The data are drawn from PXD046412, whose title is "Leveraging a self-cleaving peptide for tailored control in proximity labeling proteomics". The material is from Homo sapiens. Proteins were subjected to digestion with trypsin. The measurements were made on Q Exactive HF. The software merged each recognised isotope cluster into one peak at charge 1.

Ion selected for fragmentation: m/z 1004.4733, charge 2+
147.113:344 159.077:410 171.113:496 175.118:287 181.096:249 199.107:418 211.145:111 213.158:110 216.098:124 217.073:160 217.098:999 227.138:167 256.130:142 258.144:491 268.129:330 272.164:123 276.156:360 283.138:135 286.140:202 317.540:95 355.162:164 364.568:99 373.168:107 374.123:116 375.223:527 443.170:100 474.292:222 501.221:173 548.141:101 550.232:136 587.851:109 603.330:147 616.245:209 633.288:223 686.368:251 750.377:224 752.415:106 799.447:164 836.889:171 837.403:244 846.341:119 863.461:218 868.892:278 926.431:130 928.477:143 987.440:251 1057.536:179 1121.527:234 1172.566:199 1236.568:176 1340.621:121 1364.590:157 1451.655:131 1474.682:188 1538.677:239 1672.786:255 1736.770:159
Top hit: SALPTSSQDEELM[Oxidation]EVVEK
Estimated probability: 99%
Bond coverage: 13 of 17
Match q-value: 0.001
Protein match: Serine/arginine repetitive matrix protein 2 (SRRM2, Q9UQ35)
Taxon: Homo sapiens
Neutral mass: 2006.932 Da
Peptide ends: one end was not made by the enzyme
Residues whose order the peaks leave open: S1-A2, P4-T5, S7-Q8
Ions assigned:
  147.113 y1
  159.077 b2
  258.144 y2-H2O
  268.129 int PTS-H2O
  272.164 b3
  276.156 y2
  286.140 int PTS
  373.168 int PTSS
  375.223 y3
  474.292 y4
  603.330 y5
  686.368 y6-CH4SO
  750.377 y6
  863.461 y7
  868.892 y15(2+)
  1057.536 y9-CH4SO
  1121.527 y9
  1172.566 y10-CH4SO
  1236.568 y10
  1451.655 y12
  1474.682 y13-CH4SO
  1538.677 y13
  1672.786 y15-CH4SO
  1736.770 y15